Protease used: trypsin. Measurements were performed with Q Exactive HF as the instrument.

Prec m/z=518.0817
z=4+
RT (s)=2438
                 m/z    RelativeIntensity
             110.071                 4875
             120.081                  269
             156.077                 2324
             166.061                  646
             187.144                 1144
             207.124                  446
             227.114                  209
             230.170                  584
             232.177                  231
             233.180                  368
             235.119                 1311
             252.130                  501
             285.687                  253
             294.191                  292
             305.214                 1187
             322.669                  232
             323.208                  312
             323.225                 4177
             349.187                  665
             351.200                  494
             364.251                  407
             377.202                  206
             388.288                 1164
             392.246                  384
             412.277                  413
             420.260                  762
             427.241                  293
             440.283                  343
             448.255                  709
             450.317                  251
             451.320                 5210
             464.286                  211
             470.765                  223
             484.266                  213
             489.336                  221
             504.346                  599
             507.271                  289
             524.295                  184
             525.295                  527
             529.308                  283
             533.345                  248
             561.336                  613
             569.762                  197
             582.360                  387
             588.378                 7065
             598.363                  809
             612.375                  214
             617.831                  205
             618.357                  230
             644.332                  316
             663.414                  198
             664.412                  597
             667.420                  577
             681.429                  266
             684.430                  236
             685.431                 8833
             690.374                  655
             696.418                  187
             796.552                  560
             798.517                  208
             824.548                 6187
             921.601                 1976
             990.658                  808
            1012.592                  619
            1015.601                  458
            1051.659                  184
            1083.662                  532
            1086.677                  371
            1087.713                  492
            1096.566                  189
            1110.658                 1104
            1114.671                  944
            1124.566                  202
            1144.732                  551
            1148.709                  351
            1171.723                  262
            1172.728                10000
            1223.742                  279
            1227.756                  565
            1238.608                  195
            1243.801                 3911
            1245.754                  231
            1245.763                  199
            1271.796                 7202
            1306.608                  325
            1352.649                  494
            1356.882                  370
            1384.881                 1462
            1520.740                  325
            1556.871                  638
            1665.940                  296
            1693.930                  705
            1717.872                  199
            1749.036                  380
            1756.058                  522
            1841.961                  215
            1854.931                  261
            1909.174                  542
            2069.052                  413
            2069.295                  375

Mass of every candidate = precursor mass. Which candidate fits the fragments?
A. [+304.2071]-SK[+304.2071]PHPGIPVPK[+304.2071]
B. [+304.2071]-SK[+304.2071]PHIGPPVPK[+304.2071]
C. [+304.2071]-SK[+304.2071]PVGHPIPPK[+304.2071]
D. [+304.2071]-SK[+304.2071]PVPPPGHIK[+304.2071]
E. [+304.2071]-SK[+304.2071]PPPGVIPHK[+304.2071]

E = [+304.2071]-SK[+304.2071]PPPGVIPHK[+304.2071].

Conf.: 99%
Identified fragments:
mz,ion
110.071,immonium H
207.124,int PH-CO
235.119,int PH
305.214,cleaved tag
349.187,int PPPG
351.200,int PPGV
364.251,a1+
392.246,b1+
448.255,int PPPGV
451.320,y1+
464.286,int PPGVI
561.336,int PPPGVI
588.378,y2+
667.420,y3-H2O+
684.430,b8-NH3++
685.431,y3+
796.552,a2+
798.517,y4+
824.548,b2+
921.601,b3+
1051.659,y7+
1144.732,a6+
1148.709,y8+
1172.728,b6+
1243.801,a7+
1245.763,y9+
1271.796,b7+
1356.882,a8+
1384.881,b8+
2069.295,parent+